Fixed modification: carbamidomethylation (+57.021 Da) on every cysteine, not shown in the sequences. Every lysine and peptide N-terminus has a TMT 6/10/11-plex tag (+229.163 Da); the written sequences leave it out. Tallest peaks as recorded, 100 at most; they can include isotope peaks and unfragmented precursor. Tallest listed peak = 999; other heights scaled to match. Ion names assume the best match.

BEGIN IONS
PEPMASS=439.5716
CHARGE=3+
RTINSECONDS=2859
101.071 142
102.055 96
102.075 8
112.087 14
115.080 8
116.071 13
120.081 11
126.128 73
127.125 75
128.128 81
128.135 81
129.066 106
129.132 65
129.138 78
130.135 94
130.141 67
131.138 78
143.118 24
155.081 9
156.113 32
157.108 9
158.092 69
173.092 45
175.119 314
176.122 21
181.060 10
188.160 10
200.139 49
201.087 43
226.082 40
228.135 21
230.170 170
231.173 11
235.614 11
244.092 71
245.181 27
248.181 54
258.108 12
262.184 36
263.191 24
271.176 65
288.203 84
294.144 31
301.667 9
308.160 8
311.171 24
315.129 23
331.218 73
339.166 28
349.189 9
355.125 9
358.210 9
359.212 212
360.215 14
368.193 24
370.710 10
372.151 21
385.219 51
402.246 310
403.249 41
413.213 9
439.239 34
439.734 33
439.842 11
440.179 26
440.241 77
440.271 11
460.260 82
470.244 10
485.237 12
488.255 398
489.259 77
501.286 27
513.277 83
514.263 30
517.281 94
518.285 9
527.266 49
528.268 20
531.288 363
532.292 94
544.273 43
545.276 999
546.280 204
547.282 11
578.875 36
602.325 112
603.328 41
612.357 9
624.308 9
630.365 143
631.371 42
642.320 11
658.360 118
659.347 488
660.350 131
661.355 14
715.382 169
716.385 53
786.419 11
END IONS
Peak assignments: [(175.119, "y1 +R"), (288.203, "y2 +L"), (402.246, "y3 +N"), (531.288, "y4 +E"), (602.325, "y5 +A"), (301.667, "y5^2+"), (659.347, "y6 +G"), (359.212, "b1 +E"), (488.255, "b2 +E"), (545.276, "b3 +G"), (658.360, "b4 +L"), (715.382, "b5 +G"), (786.419, "b6 +A"), (157.108, "y1-H2O"), (158.092, "y1-NH3"), (271.176, "y2-NH3"), (385.219, "y3-NH3"), (513.277, "y4-H2O"), (514.263, "y4-NH3"), (642.320, "y6-NH3"), (470.244, "b2-H2O"), (527.266, "b3-H2O"), (331.218, "a1"), (460.260, "a2"), (517.281, "a3"), (630.365, "a4"), (101.071, "internal GA-CO"), (129.066, "internal GA"), (173.092, "internal AE-CO"), (200.139, "internal NL-CO"), (201.087, "internal AE"), (226.082, "internal EN-H2O"), (228.135, "internal NL"), (244.092, "internal EN"), (258.108, "internal GAE"), (315.129, "internal AEN"), (372.151, "internal GAEN"), (102.055, "imm. E"), (112.087, "imm. R-NH3"), (230.170, "cleaved tag"), (126.128, "reporter"), (127.125, "reporter"), (128.128, "reporter"), (128.135, "reporter"), (129.132, "reporter"), (129.138, "reporter"), (130.135, "reporter"), (130.141, "reporter"), (131.138, "reporter"), (102.075, "internal GA-CO iso1"), (176.122, "y1 iso1"), (231.173, "cleaved tag iso1"), (360.215, "b1 iso1"), (403.249, "y3 iso1"), (489.259, "b2 iso1"), (518.285, "a3 iso1"), (528.268, "b3-H2O iso1"), (532.292, "y4 iso1"), (546.280, "b3 iso1"), (547.282, "b3 iso2"), (603.328, "y5 iso1"), (631.371, "a4 iso1"), (660.350, "y6 iso1"), (661.355, "y6 iso2"), (716.385, "b5 iso1")]
Possible identities:
  EEGLGAENLR, 99%
Modified residues: only the fixed ones
Calculated mass: 1315.6935 Da
Backbone bonds with an ion: 9 of 9
From protein: Acetyl-CoA carboxylase 1 (Acaca, Q5SWU9)
Position in protein: 1788-1797
Protein's organism: Mus musculus

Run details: The sample material stems from Mus musculus. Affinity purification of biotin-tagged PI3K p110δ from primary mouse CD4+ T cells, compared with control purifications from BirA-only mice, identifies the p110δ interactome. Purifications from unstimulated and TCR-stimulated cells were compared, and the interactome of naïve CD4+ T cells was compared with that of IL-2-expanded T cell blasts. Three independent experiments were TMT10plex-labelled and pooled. Sample details: material: CD4+ T cell blasts; extract: streptavidin affinity purification; mixed: p110δ-AviTag vs control pull-down, unstimulated vs TCR-stimulated. Proteins were cut into peptides with trypsin. The peptide ions were fragmented by HCD; the mass spectrometer was Q Exactive Plus.